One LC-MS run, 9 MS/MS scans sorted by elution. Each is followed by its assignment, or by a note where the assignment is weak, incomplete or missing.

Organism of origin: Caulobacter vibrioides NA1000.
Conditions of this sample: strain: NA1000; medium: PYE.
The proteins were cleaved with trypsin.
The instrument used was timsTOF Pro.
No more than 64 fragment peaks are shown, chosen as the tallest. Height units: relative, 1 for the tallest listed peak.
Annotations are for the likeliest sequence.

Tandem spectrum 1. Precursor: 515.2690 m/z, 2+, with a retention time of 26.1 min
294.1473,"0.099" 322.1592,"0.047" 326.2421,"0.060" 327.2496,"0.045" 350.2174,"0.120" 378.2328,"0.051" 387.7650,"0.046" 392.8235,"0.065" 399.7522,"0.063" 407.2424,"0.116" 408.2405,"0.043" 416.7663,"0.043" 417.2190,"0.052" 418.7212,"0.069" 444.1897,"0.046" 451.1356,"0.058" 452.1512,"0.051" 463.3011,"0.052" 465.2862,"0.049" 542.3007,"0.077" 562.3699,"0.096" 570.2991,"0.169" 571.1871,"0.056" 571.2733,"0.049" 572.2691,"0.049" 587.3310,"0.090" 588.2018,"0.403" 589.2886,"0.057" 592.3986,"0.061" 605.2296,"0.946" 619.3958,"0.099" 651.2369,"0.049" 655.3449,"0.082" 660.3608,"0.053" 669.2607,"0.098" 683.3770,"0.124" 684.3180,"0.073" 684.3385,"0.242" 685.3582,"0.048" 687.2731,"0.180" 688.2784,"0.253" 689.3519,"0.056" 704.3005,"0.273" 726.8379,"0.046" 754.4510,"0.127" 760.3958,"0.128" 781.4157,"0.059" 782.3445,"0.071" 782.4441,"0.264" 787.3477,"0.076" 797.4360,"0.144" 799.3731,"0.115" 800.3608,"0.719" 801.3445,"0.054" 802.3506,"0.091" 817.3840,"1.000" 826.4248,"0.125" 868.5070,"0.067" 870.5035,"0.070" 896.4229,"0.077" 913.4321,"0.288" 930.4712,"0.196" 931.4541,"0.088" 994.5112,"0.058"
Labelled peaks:
- 605.2296: y5+
- 704.3005: y6+
- 817.3840: y7+
- 930.4712: y8+
- 326.2421: b3+
- 562.3699: b5+
- 619.3958: b6+
- 782.4441: b7+
- 588.2018: y5-NH3+
- 687.2731: y6-NH3+
- 799.3731: y7-H2O+
- 800.3608: y7-NH3+
- 913.4321: y8-NH3+
- 350.2174: internal-IVH
- 407.2424: internal-IVHG
- 463.3011: internal-LIVH
Candidate: VLIVHGYND, 99%
Elemental formula: C47H72N12O14
Mass error: -5.5 ppm
From protein: Carboxypeptidase S1 (CCNA_03531, A0A0H3CDB9)
Location: 441-449

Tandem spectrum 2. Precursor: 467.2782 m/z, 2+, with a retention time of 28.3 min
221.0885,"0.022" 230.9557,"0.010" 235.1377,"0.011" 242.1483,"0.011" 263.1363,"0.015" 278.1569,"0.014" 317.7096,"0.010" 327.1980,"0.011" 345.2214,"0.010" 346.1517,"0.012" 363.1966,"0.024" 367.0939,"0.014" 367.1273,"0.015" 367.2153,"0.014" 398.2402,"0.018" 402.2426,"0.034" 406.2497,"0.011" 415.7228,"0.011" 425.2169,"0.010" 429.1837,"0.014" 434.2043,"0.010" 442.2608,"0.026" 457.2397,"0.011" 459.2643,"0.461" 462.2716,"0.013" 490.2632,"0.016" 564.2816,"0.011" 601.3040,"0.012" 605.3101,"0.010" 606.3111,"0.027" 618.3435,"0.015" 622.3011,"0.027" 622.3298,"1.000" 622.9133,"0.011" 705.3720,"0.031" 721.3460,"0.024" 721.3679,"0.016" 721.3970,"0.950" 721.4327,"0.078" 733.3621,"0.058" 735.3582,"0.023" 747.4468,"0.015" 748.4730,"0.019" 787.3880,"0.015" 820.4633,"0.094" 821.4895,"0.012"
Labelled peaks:
- 345.2214: y3+
- 402.2426: y4+
- 459.2643: y5+
- 622.3298: y6+
- 721.3970: y7+
- 820.4633: y8+
- 605.3101: y6-NH3+
- 221.0885: internal-YG
- 263.1363: internal-VY
Candidate: LVVYGGIGR, 99%
Elemental formula: C43H72N12O11
Mass error: -2.7 ppm
From protein: Urocanate hydratase (hutU, B8H2R9)
Location: 47-55

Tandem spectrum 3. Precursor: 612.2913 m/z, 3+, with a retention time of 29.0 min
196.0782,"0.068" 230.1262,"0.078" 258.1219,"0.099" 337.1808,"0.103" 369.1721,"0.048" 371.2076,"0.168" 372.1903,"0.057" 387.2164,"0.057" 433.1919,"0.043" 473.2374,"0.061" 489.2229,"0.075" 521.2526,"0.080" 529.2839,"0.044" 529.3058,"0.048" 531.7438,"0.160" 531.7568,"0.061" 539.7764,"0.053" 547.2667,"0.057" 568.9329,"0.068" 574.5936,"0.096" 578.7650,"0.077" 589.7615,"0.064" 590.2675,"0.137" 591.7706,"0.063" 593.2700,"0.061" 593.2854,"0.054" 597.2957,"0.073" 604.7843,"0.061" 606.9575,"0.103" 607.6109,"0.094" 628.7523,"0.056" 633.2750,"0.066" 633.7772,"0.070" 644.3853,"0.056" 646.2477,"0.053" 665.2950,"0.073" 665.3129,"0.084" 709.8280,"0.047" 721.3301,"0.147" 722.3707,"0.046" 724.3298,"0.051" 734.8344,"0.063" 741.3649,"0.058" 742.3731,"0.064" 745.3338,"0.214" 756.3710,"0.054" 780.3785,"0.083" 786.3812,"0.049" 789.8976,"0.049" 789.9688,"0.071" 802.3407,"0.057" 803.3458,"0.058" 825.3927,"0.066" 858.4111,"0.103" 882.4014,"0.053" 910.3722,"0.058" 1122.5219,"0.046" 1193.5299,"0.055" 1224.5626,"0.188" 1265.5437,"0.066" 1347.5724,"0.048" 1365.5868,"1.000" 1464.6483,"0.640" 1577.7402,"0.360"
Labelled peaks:
- 593.2854: y6+
- 721.3301: y8+
- 858.4111: y9+
- 531.7438: y11++
- 1365.5868: y14+
- 1464.6483: y15+
- 1577.7402: y16+
- 258.1219: b2+
- 371.2076: b3+
- 1347.5724: y14-H2O+
- 780.3785: y16-H2O++
- 1224.5626: b12-H2O+
- 230.1262: a2+
Candidate: WALVTSDGFHGAHAATGH, 85%
Elemental formula: C82H115N25O24
Mass error: -1.4 ppm
From protein: Zn-dependent protease family protein (CCNA_00311, A0A0H3C495)
Location: 155-172

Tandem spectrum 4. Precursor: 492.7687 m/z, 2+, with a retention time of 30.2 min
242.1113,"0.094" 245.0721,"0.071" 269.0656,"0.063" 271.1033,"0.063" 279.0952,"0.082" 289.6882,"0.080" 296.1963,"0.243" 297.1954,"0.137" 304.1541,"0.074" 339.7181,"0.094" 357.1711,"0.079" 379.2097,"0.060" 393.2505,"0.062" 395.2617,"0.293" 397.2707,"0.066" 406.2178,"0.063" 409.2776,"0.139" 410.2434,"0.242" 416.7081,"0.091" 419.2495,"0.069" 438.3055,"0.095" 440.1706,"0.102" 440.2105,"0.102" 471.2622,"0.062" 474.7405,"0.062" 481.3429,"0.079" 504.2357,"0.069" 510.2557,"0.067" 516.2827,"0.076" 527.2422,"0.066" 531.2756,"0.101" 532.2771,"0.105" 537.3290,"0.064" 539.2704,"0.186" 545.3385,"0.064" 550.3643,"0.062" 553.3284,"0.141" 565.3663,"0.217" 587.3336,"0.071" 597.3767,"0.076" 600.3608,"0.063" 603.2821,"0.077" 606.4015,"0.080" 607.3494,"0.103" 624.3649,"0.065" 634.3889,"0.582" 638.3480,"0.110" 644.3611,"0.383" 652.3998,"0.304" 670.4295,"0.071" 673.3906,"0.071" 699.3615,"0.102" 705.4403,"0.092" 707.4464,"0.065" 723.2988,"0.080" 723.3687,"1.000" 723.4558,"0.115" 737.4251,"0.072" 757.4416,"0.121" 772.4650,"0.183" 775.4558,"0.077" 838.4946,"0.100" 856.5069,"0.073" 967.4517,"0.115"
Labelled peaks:
- 296.1963: b3+
- 395.2617: b4+
- 565.3663: b6+
- 652.3998: b7+
- 245.0721: y2-NH3+
- 634.3889: b7-H2O+
- 705.4403: b8-H2O+
- 409.2776: internal-PVVL
Candidate: VPVVLGSANE, 50%

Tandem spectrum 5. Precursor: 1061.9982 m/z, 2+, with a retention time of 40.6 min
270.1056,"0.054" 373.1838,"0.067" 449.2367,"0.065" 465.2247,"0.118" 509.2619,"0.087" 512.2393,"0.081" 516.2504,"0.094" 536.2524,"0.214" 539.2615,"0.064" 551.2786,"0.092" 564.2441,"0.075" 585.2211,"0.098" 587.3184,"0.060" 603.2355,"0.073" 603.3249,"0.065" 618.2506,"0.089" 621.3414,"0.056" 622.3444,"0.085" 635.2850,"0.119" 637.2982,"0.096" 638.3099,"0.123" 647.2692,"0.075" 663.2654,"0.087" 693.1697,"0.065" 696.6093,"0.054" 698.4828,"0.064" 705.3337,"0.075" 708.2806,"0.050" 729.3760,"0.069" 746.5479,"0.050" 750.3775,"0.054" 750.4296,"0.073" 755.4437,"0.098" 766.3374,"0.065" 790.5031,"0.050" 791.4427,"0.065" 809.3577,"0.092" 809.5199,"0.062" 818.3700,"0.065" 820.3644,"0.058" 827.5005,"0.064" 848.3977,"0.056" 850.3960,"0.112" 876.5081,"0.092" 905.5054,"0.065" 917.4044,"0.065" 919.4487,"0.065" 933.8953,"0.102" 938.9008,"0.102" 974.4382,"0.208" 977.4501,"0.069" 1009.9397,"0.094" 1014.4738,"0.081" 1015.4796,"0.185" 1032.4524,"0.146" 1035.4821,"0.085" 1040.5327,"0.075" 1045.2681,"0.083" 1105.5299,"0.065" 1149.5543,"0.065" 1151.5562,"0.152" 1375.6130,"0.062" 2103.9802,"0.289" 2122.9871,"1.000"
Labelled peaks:
- 705.3337: y7+
- 820.3644: y8+
- 917.4044: y9+
- 974.4382: y10+
- 373.1838: b4+
- 536.2524: b5+
- 750.3775: b7+
- 1149.5543: b11+
- 2122.9871: precursor+
Candidate: MVAAYLTGDNLGPDAAAMDAR, 90%
Elemental formula: C89H143N25O31S2
Mass error: -0.2 ppm
From protein: DadA-related amino acid oxidase (CCNA_02414, A0A0H3C908)
Location: 311-331

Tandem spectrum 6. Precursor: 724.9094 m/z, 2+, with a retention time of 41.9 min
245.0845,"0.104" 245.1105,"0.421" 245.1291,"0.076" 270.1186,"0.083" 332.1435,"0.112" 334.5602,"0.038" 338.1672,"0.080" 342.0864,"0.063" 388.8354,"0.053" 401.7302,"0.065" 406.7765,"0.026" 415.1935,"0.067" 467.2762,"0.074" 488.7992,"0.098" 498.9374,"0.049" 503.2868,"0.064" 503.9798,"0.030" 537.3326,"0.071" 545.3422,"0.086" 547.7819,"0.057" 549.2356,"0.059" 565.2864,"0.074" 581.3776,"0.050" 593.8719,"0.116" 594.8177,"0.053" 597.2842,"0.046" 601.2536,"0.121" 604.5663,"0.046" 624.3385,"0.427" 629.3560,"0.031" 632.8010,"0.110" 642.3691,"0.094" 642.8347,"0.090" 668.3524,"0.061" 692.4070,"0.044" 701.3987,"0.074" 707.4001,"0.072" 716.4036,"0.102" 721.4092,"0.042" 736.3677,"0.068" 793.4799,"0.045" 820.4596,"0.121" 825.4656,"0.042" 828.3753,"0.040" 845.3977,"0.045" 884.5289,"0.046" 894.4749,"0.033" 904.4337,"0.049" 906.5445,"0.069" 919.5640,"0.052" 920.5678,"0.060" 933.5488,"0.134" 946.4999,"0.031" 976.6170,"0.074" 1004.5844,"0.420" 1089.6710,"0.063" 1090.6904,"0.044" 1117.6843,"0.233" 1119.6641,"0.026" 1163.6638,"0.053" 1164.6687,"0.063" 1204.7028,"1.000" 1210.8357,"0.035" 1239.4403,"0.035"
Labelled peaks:
- 245.1105: y2+
- 332.1435: y3+
- 629.3560: y6+
- 825.4656: y8+
- 1163.6638: y11+
- 624.3385: b5+
- 721.4092: b6+
- 820.4596: b7+
- 933.5488: b8+
- 467.2762: b8++
- 1004.5844: b9+
- 1117.6843: b10+
- 1204.7028: b11+
- 401.7302: b7-H2O++
- 642.3691: b12-H2O++
- 1089.6710: a10+
- 716.4036: precursor-NH3++
- 1164.6687: y11+ iso1
Candidate: ERPLQPVLALSPE, 98%
Elemental formula: C65H109N17O20
Mass error: +0.5 ppm
From protein: Pyruvate kinase (CCNA_02130, A0A0H3C915)
Location: 388-400

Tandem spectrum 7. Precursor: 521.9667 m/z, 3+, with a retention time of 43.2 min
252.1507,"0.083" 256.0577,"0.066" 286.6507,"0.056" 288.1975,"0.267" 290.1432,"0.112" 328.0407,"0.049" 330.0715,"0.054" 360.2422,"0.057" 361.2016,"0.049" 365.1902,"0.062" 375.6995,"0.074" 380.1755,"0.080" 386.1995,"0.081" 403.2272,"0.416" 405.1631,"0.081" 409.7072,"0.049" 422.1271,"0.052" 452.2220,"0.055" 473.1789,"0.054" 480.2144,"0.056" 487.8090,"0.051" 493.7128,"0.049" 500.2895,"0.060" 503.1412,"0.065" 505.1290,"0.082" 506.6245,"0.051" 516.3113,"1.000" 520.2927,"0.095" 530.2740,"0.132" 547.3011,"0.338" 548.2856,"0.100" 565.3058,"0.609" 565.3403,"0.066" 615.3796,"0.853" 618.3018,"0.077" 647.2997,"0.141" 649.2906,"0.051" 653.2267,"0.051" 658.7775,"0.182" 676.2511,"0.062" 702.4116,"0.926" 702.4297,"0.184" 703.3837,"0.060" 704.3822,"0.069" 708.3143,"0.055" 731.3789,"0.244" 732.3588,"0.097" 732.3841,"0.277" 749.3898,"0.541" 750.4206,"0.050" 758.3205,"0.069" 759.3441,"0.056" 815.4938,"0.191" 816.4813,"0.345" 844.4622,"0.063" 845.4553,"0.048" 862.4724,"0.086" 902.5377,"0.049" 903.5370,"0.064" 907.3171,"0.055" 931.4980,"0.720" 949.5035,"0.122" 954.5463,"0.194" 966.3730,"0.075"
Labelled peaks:
- 290.1432: y2+
- 403.2272: y3+
- 516.3113: y4+
- 615.3796: y5+
- 702.4116: y6+
- 815.4938: y7+
- 500.2895: y9++
- 365.1902: b3+
- 565.3058: b5+
- 749.3898: b7+
- 862.4724: b8+
- 949.5035: b9+
- 386.1995: y3-NH3+
- 547.3011: b5-H2O+
- 731.3789: b7-H2O+
- 732.3588: b7-NH3+
- 844.4622: b8-H2O+
- 931.4980: b9-H2O+
- 452.2220: internal-HNLS
Candidate: LHNLSPSISVLLDR, 99%
Elemental formula: C69H118N20O21
Mass error: +0.1 ppm
From protein: Phosphogluconate dehydratase (edd, A0A0H3CB86)
Location: 489-502

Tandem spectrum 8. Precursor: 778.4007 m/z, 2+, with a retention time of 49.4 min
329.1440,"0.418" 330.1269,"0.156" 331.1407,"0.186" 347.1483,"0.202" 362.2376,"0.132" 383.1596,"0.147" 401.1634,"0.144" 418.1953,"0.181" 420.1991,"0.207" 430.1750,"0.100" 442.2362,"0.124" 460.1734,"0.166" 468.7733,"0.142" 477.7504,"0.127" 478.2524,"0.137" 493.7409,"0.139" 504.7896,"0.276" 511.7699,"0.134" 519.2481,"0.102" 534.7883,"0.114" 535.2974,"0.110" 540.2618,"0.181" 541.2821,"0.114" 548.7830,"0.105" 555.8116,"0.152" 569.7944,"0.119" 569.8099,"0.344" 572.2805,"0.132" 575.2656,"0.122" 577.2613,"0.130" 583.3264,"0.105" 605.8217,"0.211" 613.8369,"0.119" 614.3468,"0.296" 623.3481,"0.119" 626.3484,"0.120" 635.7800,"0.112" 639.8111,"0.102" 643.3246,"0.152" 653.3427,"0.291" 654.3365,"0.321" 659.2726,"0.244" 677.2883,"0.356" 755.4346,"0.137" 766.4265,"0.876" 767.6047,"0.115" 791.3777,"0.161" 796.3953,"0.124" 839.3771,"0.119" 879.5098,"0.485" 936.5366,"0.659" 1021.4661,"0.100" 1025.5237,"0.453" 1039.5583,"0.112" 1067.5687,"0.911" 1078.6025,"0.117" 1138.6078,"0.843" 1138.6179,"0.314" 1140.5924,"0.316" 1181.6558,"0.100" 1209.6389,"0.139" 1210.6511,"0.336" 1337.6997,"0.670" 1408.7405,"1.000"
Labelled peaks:
- 418.1953: y4+
- 677.2883: y7+
- 540.2618: b5+
- 653.3427: b6+
- 766.4265: b7+
- 879.5098: b8+
- 936.5366: b9+
- 468.7733: b9++
- 1067.5687: b10+
- 1138.6078: b11+
- 569.8099: b11++
- 1209.6389: b12+
- 1337.6997: b13+
- 1408.7405: b14+
- 329.1440: y3-H2O+
- 330.1269: y3-NH3+
- 401.1634: y4-NH3+
- 659.2726: y7-H2O+
- 1181.6558: a12+
- 331.1407: internal-GMAA
Candidate: IAMSHLILGMAAQAE, 99%
Elemental formula: C67H114N18O20S2
Mass error: -1.9 ppm
From protein: 3-phosphoshikimate 1-carboxyvinyltransferase (aroA, B8H6A8)
Location: 399-413

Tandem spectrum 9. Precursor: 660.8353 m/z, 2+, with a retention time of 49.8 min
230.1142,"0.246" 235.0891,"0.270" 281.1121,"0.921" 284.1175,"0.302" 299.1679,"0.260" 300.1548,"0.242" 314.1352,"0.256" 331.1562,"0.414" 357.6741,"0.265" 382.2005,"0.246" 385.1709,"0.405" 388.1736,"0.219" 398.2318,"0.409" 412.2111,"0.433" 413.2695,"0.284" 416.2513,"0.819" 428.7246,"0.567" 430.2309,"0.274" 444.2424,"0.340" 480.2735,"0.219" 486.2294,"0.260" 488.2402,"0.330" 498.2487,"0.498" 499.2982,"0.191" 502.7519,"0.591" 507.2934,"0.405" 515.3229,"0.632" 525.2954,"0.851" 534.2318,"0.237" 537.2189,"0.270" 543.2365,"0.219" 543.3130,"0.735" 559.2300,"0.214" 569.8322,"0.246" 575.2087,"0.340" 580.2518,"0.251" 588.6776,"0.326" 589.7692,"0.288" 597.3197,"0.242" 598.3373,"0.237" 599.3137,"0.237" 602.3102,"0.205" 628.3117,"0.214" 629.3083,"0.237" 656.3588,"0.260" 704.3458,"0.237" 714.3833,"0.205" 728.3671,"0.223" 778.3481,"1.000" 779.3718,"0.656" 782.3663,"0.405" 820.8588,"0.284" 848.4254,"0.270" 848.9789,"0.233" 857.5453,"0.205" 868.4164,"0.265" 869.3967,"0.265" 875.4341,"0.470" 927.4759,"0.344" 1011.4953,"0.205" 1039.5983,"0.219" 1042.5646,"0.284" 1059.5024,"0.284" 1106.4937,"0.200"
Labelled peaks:
- 281.1121: y2+
- 580.2518: y5+
- 778.3481: y7+
- 230.1142: b3+
- 331.1562: b4+
- 444.2424: b5+
- 543.3130: b6+
- 927.4759: b10+
- 525.2954: b6-H2O+
- 416.2513: a5+
- 300.1548: internal-DAI
- 314.1352: internal-PTD
- 385.1709: internal-PTDA
Candidate: TGATIVPTDAIFD, 99%
Elemental formula: C59H93N13O21
Mass error: -3.7 ppm
From protein: Glutamate dehydrogenase/leucine dehydrogenase (CCNA_02164, A0A0H3CBC2)
Location: 215-227